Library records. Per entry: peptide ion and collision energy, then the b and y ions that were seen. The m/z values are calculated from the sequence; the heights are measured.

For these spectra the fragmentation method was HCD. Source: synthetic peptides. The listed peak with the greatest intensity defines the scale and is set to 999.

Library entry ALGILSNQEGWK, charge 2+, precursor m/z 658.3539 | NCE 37
147.113,280 <y1>
185.128,699 <b2>
242.150,999 <b3>
333.192,160 <y2>
355.234,160 <b4>
390.214,460 <y3>
519.256,260 <y4>
647.315,110 <y5>
761.358,180 <y6>
848.390,480 <y7>
961.474,500 <y8>
1074.558,40 <y9>
1131.579,150 <y10>

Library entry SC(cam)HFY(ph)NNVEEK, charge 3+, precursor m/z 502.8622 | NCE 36
147.113,999 <y1>
276.155,450 <y2>
385.129,689 <b3>
388.117,70 <b5^2+>
405.198,290 <y3>
504.266,220 <y4>
532.197,569 <b4>
618.309,80 <y5>
775.227,529 <b5>
889.270,250 <b6>
1003.313,200 <b7>

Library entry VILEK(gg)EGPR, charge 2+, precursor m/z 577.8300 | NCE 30
175.119,20 <y1>
213.160,390 <b2>
272.172,50 <y2>
326.244,60 <b3>
329.193,150 <y3>
350.690,20 <y5^2+>
415.212,20 <y6^2+>
455.286,20 <b4>
458.236,120 <y4>
471.754,380 <y7^2+>
528.296,110 <y8^2+>
697.424,10 <b5>
700.374,240 <y5>
826.467,10 <b6>
829.416,400 <y6>
942.500,999 <y7>
1055.584,50 <y8>

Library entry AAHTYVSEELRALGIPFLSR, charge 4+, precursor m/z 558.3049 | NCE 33
175.119,130 <y1>
262.151,90 <y2>
280.140,220 <b3>
310.182,999 <y5^2+>
375.235,490 <y3>
381.188,130 <b4>
522.303,659 <y4>
544.251,80 <b5>
619.356,839 <y5>
629.315,130 <b11^2+>
643.320,90 <b6>
664.833,170 <b12^2+>
686.409,40 <y12^2+>
721.375,90 <b13^2+>
730.352,40 <b7>
749.886,719 <b14^2+>
794.446,50 <y14^2+>
806.428,80 <b15^2+>
988.437,20 <b9>
1498.765,40 <b14>

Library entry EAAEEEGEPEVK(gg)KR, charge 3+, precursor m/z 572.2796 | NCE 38
175.119,80 <y1>
201.087,310 <b2>
272.124,30 <b3>
303.214,60 <y2>
322.714,30 <y4^2+>
387.235,20 <y5^2+>
435.761,709 <y6^2+>
528.793,90 <y8^2+>
545.352,140 <y3>
593.315,70 <y9^2+>
644.420,210 <y4>
657.836,60 <y10^2+>
722.357,20 <y11^2+>
757.876,20 <y12^2+>
773.463,150 <y5>
870.516,999 <y6>
999.558,40 <y7>
1056.580,170 <y8>
1185.622,50 <y9>
1314.665,20 <y10>

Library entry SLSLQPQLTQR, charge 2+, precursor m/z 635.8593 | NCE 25
175.119,20 <y1>
201.123,150 <b2>
288.155,110 <b3>
303.178,20 <y2>
371.714,40 <y6^2+>
401.239,50 <b4>
404.225,50 <y3>
435.743,30 <y7^2+>
492.285,10 <y8^2+>
517.309,20 <y4>
529.298,90 <b5>
535.801,30 <y9^2+>
645.368,10 <y5>
742.421,999 <y6>
870.479,180 <y7>
983.563,40 <y8>
1070.595,90 <y9>

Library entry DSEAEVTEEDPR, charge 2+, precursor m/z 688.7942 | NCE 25
175.119,20 <y1>
203.066,90 <b2>
272.172,869 <y2>
332.109,250 <b3>
387.199,70 <y3>
403.146,240 <b4>
516.241,130 <y4>
523.243,20 <y9^2+>
532.189,350 <b5>
587.765,40 <y10^2+>
631.257,230 <b6>
645.284,260 <y5>
732.305,70 <b7>
746.332,999 <y6>
845.400,639 <y7>
861.347,30 <b8>
974.443,490 <y8>
990.390,30 <b9>
1045.480,390 <y9>
1105.417,40 <b10>
1174.522,40 <y10>